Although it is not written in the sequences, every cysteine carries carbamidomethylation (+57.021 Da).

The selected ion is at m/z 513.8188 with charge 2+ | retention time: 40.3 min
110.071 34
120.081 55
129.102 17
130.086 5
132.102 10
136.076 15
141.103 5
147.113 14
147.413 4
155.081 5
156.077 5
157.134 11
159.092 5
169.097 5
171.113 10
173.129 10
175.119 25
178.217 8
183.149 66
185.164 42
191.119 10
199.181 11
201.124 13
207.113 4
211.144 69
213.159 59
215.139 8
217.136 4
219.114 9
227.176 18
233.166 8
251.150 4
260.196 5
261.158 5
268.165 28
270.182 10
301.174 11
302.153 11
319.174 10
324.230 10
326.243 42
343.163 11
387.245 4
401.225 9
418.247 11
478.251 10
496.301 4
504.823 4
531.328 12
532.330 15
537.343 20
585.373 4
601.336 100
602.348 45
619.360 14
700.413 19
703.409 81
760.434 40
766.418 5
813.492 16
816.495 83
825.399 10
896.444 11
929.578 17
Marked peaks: 175.12 [y1] | 319.17 [y3] | 418.25 [y4] | 531.33 [y5] | 602.35 [y6] | 703.41 [y7] | 816.50 [y8] | 929.58 [y9] | 211.14 [b2] | 324.23 [b3] | 496.30 [b5] | 302.15 [y3-NH3] | 401.23 [y4-NH3] | 183.15 [a2] | 504.82 [prec-H2O 2+] | 270.18 [internal-LVG]
Hits:
- PLITALVGSR	0.99
Mods: none; Calculated mass: 1025.6233 Da; Precursor error: -0.3 ppm; Intensity explained: 38%; Bond coverage: 8 of 9; Cleavage: one end was not made by the enzyme; Residues the ladder does not order: G8-S9

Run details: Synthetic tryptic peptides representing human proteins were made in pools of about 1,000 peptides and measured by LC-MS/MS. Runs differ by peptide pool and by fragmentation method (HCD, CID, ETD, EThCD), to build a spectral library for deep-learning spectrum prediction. Experimental condition: run type: standard; material: synthetic tryptic peptide pool. Run on Orbitrap Fusion ETD, fragmented with HCD. Sample: chemically synthesised peptides.